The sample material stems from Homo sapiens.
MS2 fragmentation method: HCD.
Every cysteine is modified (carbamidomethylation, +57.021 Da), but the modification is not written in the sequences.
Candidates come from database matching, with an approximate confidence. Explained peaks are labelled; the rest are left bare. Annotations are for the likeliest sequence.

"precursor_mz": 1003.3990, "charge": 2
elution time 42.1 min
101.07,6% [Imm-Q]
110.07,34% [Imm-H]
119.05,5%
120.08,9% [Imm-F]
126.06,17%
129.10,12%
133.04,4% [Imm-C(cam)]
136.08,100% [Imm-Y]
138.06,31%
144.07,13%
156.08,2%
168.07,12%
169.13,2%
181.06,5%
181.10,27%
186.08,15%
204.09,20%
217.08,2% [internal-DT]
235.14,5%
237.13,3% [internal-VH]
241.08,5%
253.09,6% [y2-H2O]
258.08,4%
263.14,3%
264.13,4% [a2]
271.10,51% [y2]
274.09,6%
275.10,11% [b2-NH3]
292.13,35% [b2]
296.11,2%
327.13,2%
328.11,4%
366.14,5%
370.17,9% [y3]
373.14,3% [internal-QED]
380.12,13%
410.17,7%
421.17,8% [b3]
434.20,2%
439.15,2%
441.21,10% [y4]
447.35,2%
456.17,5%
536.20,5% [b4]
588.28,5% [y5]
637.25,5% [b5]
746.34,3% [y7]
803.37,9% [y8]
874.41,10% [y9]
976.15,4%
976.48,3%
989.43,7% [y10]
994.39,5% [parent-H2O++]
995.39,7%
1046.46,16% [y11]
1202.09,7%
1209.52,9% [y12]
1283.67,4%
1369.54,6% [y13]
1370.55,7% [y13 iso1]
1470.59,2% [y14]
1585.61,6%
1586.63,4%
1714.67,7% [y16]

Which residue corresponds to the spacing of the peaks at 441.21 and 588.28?
Difference 147.07, in line with phenylalanine (F) (residue mass 147.07).

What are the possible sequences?
YQEDTCYGDAGSAFAVHD
How sure: 99%
Runners-up: nothing close

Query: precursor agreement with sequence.
The theoretical m/z is 1003.3971, which gives an error of +1.9 ppm.

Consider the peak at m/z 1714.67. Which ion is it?
Assignment for m/z 1714.67: y16, i.e. the last 16 residues (EDTCYGDAGSAFAVHD), charge 1+.

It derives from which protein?
Haptoglobin (HP, P00738), residues 346 to 363; number of other genes with the same peptide: 1.